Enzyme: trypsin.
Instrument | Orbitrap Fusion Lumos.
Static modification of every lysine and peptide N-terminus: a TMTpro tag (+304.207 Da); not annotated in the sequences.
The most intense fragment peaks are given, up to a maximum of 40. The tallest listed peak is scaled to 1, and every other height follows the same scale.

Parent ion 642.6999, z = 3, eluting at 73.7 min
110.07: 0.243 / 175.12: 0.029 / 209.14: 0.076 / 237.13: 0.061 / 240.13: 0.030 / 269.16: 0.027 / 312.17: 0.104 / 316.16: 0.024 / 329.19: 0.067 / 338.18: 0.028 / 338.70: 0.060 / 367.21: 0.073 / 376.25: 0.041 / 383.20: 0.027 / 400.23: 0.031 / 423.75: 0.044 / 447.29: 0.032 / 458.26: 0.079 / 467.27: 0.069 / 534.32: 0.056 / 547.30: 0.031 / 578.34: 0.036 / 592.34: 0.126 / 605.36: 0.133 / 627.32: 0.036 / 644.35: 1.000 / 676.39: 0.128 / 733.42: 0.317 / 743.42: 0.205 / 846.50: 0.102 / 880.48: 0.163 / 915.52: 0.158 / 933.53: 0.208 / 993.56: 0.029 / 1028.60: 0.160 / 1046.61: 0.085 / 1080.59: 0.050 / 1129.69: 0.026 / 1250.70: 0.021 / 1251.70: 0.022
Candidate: AASAAGLSIHVPFAPGR (99%)
Modifications: only the fixed ones
Calculated mass: 1925.0808 Da
Matched intensity: 90%
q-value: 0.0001
Order not fixed by the main ion series: P15-G16
Peak annotations: 110.07 (H immonium); 175.12 (y1); 209.14 (int(HV-CO)); 237.13 (int(HV)); 312.17 (y3-NH3); 316.16 (int(PFA)); 329.19 (y3); 338.18 (int(SIH)); 376.25 (b1); 383.20 (y4-NH3); 400.23 (y4); 447.29 (b2); 534.32 (b3); 547.30 (y5); 592.34 (b10++); 605.36 (b4); 627.32 (y6-NH3); 644.35 (y6); 676.39 (b5); 733.42 (b6); 743.42 (y7); 846.50 (b7); 880.48 (y8); 915.52 (b8-H2O); 933.53 (b8); 993.56 (y9); 1028.60 (b9-H2O); 1046.61 (b9); 1080.59 (y10); 1250.70 (y12); 1251.70 (y12 isotope)